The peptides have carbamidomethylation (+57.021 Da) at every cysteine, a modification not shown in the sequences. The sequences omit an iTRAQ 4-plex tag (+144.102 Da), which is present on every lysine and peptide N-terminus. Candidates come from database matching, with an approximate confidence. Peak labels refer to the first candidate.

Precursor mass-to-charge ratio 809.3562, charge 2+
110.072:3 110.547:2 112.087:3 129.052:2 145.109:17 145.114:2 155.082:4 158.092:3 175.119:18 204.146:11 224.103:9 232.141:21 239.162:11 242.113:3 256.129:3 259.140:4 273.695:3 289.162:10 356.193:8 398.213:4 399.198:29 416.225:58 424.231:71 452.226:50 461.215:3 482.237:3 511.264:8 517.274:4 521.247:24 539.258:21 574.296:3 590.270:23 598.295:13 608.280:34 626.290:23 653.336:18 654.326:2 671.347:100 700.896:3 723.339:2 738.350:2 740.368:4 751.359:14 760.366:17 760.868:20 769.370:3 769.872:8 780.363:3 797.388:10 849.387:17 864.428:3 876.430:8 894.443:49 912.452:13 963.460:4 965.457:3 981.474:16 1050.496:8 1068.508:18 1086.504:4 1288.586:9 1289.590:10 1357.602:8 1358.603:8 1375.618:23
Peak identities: 175.119 -> y1, 416.225 -> y4, 517.274 -> y5, 574.296 -> y6, 671.347 -> y7, 232.141 -> b1, 289.162 -> b2, 452.226 -> b3, 539.258 -> b4, 626.290 -> b5, 723.339 -> b6, 780.363 -> b7, 158.092 -> y1-NH3, 398.213 -> y4-H2O, 399.198 -> y4-NH3, 653.336 -> y7-H2O, 654.326 -> y7-NH3, 740.368 -> y8-H3PO4, 797.388 -> y9-H3PO4, 894.443 -> y10-H3PO4, 981.474 -> y11-H3PO4, 1068.508 -> y12-H3PO4, 1288.586 -> y14-H3PO4, 521.247 -> b4-H2O, 608.280 -> b5-H2O, 849.387 -> b8-H3PO4, 204.146 -> a1, 424.231 -> a3, 511.264 -> a4, 598.295 -> a5, 760.366 -> precursor-H3PO4++, 155.082 -> int(PG), 224.103 -> int(SPG-H2O), 242.113 -> int(SPG), 256.129 -> int(PGT), 112.087 -> immonium R-NH3, 145.109 -> cleaved tag, 760.868 -> precursor-H3PO4++ 13C, 1289.590 -> y14-H3PO4 13C
Proposed sequence: SGYSSPGS[Phospho]PGTPGSR
Assignment confidence: almost certain, 99%
Modified residues: phosphorylation on S8
Formula: C61[13C]3H101N19[15N]O27P
Calculated monoisotopic mass: 1616.6954 Da
Bonds covered: 12 of 14
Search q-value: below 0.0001
Taxon: Mus musculus
Residues whose order the peaks leave open: P12-S14

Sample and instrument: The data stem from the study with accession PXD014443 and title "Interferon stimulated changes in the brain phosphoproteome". Species of origin: Mus musculus. Conditions of this sample: material: primary astrocytes; extract: singly phosphorylated peptides; fraction: 2. Protease: trypsin. Data were collected on Q Exactive.